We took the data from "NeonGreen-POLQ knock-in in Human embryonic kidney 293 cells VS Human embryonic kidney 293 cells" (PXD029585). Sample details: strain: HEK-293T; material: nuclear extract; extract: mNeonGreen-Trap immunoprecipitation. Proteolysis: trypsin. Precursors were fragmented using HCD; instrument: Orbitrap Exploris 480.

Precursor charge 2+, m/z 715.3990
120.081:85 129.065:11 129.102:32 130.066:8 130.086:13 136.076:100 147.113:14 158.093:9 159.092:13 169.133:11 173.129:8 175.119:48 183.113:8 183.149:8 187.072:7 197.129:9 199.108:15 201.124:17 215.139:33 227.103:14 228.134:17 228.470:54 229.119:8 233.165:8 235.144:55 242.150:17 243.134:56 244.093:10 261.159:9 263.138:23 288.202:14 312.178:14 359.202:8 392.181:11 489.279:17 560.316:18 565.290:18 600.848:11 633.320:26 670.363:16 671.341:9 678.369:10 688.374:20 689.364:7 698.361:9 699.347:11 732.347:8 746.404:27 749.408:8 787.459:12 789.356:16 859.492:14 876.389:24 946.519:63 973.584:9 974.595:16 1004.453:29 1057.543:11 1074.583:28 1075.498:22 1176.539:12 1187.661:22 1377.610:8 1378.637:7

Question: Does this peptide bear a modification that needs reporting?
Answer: No modifications to list.

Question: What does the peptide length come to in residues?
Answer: Peptide length = 12 residues.

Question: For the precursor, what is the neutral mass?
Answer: The value is 1428.783 Da, the product of (m/z − 1.00728) and 2.

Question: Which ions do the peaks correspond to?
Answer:
| m/z | ion |
|---|---|
| 175.119 | y1 |
| 288.202 | y2 |
| 633.320 | y5 |
| 746.404 | y6 |
| 859.492 | y7 |
| 946.519 | y8 |
| 1074.583 | y9 |
| 1187.661 | y10 |
| 243.134 | b2 |
| 158.093 | y1-NH3 |
| 1057.543 | y9-NH3 |
| 215.139 | a2 |

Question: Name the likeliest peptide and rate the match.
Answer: LELQSLLSEELR
Confidence: near certain, 99%

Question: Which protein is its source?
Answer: DNA helicase MCM9 (MCM9, Q9NXL9), residues 639 to 650.

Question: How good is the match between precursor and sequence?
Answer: Taking 715.3985 as the calculated m/z, the error equals +0.7 ppm.

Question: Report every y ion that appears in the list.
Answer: y1, y2, y5, y6, y7, y8, y9 and y10.

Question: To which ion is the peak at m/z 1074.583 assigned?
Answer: The peak at m/z 1074.583 is assigned to y9, which represents the last 9 residues (QSLLSEELR), charge 1+.